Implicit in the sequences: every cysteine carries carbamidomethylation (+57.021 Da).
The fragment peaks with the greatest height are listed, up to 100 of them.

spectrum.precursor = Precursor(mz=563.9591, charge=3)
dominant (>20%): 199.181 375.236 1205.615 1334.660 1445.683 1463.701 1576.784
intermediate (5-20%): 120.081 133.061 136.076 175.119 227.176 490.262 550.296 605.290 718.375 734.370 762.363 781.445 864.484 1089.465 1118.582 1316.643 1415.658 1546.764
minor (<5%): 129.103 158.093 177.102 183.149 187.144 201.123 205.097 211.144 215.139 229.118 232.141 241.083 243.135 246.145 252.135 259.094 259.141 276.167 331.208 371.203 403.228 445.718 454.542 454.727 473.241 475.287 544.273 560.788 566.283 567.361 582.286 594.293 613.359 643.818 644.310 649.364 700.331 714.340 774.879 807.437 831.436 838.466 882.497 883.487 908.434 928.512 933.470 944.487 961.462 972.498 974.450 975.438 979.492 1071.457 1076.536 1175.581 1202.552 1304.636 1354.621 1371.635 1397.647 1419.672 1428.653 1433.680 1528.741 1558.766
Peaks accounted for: nothing assigned
Suggested sequence: unknown

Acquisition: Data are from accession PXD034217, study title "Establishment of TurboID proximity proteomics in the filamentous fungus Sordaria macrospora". The specimen is from Sordaria macrospora. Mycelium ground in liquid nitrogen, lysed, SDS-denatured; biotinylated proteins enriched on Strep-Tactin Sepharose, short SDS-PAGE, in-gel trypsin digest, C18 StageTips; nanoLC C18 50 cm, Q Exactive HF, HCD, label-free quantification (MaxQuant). Recorded for this sample: material: mycelium; medium: Sordaria Westergaard's medium with 50 nM biotin and 40 mg/L arginine; time: 4 days growth; treatment: biotin boost 10 µM, 30 min; extract: biotin affinity purification (Strep-Tactin). Digestion was done with trypsin. Measurements were performed with Q Exactive HF as the instrument. Where isotope peaks gave a fragment's charge, it was converted to its singly charged m/z.